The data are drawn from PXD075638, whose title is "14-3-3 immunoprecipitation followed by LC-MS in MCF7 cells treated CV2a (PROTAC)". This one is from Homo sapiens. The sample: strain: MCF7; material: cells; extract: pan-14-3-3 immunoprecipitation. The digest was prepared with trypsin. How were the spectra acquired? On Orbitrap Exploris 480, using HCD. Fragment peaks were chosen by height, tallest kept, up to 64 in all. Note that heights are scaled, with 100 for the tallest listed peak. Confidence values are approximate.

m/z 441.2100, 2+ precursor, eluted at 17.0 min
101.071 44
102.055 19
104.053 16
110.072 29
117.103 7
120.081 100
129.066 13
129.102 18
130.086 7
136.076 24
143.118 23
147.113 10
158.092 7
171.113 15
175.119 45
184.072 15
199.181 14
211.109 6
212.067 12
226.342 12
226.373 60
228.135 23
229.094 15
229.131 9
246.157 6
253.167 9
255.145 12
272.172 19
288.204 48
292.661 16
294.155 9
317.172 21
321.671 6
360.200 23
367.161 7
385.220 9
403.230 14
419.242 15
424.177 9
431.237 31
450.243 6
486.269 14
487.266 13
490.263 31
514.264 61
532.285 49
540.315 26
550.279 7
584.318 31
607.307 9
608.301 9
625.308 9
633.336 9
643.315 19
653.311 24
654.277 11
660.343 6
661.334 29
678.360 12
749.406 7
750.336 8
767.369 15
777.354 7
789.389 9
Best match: NNYSDLR
Confidence: very high
Modified residues: none | Intensity explained: 19% | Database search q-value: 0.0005 | From protein: Uncharacterized protein C6orf132 (C6orf132, Q5T0Z8) | Species: Homo sapiens | Measured neutral mass: 880.405 Da
Fragment ions:
136.076: immonium Y
158.092: y1-NH3
175.119: y1
212.067: b2-NH3
229.094: b2
288.204: y2
385.220: y3-H2O
403.230: y3
490.263: y4
750.336: y6-NH3
767.369: y6
Apparently also in the isolation window: LRDEFQTANAR, charge 3, m/z 440.89; its peaks: y2 246.157, y3 360.200, y4 431.237, b4 514.264, y5 532.285, y6 660.343, b5 661.334, b6 789.389